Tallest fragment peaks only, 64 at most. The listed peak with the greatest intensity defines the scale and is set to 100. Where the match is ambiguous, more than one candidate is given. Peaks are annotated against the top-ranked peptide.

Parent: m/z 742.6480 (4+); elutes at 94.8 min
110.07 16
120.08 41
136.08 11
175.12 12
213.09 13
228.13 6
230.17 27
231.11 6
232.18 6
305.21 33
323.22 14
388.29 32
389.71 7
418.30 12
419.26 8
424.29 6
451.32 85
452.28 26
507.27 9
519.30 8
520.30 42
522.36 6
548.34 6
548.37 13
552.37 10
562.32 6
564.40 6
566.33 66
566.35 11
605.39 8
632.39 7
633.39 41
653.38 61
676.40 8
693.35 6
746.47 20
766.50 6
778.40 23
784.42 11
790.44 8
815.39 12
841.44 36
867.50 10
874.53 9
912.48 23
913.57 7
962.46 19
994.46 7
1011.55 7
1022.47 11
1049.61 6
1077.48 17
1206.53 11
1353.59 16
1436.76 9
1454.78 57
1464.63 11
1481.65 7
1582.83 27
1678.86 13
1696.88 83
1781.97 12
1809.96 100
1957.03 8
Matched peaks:
451.32 y1
566.35 y2
653.38 y3
784.42 y4
841.44 y5
912.48 y6
1011.55 y7
452.28 b1
566.33 b2
778.40 b4
1022.47 b6
1454.78 b7
1582.83 b8
1696.88 b9
1809.96 b10
1957.03 b11
548.34 y2-H2O
1436.76 b7-H2O
1678.86 b9-H2O
424.29 a1
1781.97 a10
213.09 PD internal
228.13 NL internal
676.40 DK(tmtpro)Q internal
790.44 DK(tmtpro)QN internal
120.08 F immonium
305.21 tag ion
Suggested sequence: (tmtpro)-FNPDEDK(tmtpro)QNLFVAGMSDK(tmtpro)
Certainty: confident
Other possibilities: -
PTMs: a TMTpro tag on the N-terminus, a TMTpro tag on K7 and a TMTpro tag on K18
Matched intensity: 63%
Bond coverage: 15 of 17
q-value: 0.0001
Protein match: Pre-mRNA-processing factor 17 (Cdc40, Q9DC48)
Position in protein: 381-398
Taxon: Mus musculus
Neutral mass: 2966.563 Da
Order not shown by the fragments: P3-D4, E5-D6

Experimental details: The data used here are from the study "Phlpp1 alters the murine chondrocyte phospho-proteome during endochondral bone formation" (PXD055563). Origin (species): Mus musculus. Conditions of this sample: material: chondrocytes; extract: total protein (unenriched); fraction: 07. The peptides come from proteins digested with trypsin. The peptides were measured on Orbitrap Fusion Lumos.